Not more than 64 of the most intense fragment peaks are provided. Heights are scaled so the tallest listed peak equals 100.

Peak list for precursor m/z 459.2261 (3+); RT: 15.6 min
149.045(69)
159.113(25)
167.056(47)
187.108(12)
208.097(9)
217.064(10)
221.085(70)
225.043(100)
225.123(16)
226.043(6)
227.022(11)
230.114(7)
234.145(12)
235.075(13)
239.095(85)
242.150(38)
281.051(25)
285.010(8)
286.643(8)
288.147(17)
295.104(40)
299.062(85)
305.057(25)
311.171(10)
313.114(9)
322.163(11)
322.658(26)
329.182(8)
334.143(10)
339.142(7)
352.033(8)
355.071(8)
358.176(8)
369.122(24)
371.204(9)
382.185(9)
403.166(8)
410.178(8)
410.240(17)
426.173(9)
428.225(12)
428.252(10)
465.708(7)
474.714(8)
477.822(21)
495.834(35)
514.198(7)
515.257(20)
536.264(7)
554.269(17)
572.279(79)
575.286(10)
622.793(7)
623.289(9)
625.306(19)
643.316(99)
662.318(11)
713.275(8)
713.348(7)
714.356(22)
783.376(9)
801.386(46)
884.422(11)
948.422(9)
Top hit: LQSVM[Oxidation]SAAGSGHSK, probability 0.99
Modifications: oxidation on M5 | Molecular formula: C55H94N18O21S | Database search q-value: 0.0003 | Source protein: Platelet-activating factor acetylhydrolase (Pla2g7, Q60963) | Position in protein: 41-54 | Order not fixed by the main ion series: L1-Q2, S13-K14
Peak identities:
149.045(69) (?)
159.113(25) (?)
167.056(47) (?)
187.108(12) (?)
208.097(9) (?)
217.064(10) (?)
221.085(70) (?)
225.043(100) (?)
225.123(16) (b2-NH3)
226.043(6) (?)
227.022(11) (?)
230.114(7) (internal-SAA)
234.145(12) (y2)
235.075(13) (?)
239.095(85) (?)
242.150(38) (b2)
281.051(25) (?)
285.010(8) (?)
286.643(8) (y6 2+)
288.147(17) (?)
295.104(40) (?)
299.062(85) (?)
305.057(25) (?)
311.171(10) (b3-H2O)
313.114(9) (?)
322.163(11) (y7 2+)
322.658(26) (?)
329.182(8) (b3)
334.143(10) (internal-SVM[Oxidation])
339.142(7) (internal-GSGH)
352.033(8) (?)
355.071(8) (?)
358.176(8) (?)
369.122(24) (?)
371.204(9) (y3)
382.185(9) (?)
403.166(8) (?)
410.178(8) (?)
410.240(17) (b4-H2O)
426.173(9) (?)
428.225(12) (y4)
428.252(10) (b4)
465.708(7) (y10-H2O 2+)
474.714(8) (y10 2+)
477.822(21) (?)
495.834(35) (?)
514.198(7) (?)
515.257(20) (y5)
536.264(7) (?)
554.269(17) (y6-H2O)
572.279(79) (y6)
575.286(10) (b5)
622.793(7) (y13-H2O 2+)
623.289(9) (y13-H2O 2+ isotope)
625.306(19) (y7-H2O)
643.316(99) (y7)
662.318(11) (b6)
713.275(8) (?)
713.348(7) (?)
714.356(22) (y8)
783.376(9) (y9-H2O)
801.386(46) (y9)
884.422(11) (y10-CH4SO)
948.422(9) (y10)

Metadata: The sample comes from Mus musculus. Experimental condition: material: cerebrospinal fluid. The enzyme used for digestion was trypsin. The mass spectrometer used was Q Exactive HF, with HCD as the fragmentation method.